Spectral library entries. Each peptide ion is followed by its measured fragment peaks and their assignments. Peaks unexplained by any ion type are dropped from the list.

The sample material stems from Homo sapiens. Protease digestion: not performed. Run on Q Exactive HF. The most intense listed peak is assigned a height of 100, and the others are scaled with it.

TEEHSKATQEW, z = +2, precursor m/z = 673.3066
101.072 38 immonium Q
102.055 19 immonium E
110.072 79 immonium H
159.092 60 immonium W
203.103 71 a2
205.098 99 y1
231.097 91 b2
267.109 46 int EH
316.129 100 y2-H2O
334.138 13 y2
497.199 60 b4
584.231 32 b5
712.325 21 b6
783.361 34 b7
849.412 32 y7
Certainty: 0.99

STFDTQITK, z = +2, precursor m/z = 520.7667
74.061 3 immonium T
84.045 2 immonium Q-NH3
84.082 6 immonium K-NH3
86.097 10 immonium L/I
101.072 3 immonium Q
120.081 60 immonium F
129.103 5 y1-H2O
130.087 3 y1-NH3
147.113 12 y1
161.092 57 a2
171.077 8 b2-H2O
189.087 45 b2
221.129 12 int TF-CO
230.114 7 int TQ
231.114 2 int TF-H2O
235.108 7 int FD-CO
242.150 4 int QI
248.161 20 y2
249.124 1 int TF
263.103 10 int FD
318.145 5 b3-H2O
327.130 4 int DTQ-H2O
343.197 1 int TQI
345.141 8 int DTQ
361.245 14 y3
364.151 3 int TFD
444.245 1 int TQIT
451.182 1 b4
458.225 3 int DTQI
471.291 2 y4-H2O
472.277 2 y4-NH3
489.303 5 y4
492.211 9 int FDTQ
573.327 1 y5-NH3
590.352 46 y5
687.366 6 y6-H2O
705.378 67 y6
834.435 13 y7-H2O
852.448 100 y7
Certainty: 0.99

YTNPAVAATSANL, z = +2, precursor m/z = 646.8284
132.102 21 y1
136.076 100 immonium Y
226.119 5 int AAT-H2O
229.119 51 y2-NH3
237.123 30 a2
244.129 7 int AAT
246.145 66 y2
247.107 20 b2-H2O
265.118 39 b2
268.165 48 int PAV
273.120 9 int SAN
283.140 27 int NPA
295.140 4 int TNP-H2O
300.156 6 y3-NH3
313.150 35 int TNP
317.181 5 y3
331.160 7 int AATS
339.202 25 int PAVA
361.150 40 b3-H2O
374.167 10 int TSAN
379.161 29 b3
382.208 20 int NPAV
384.187 33 int TNPA
410.239 20 int PAVAA
476.213 9 b4
519.255 8 a5
530.225 11 b5-NH3
547.251 31 b5
628.309 11 b6-H2O
629.288 6 b6-NH3
630.304 7 y7-NH3
699.344 6 b7-H2O
700.331 8 b7-NH3
717.360 47 b7
770.381 8 b8-H2O
788.395 9 b8
Certainty: 0.99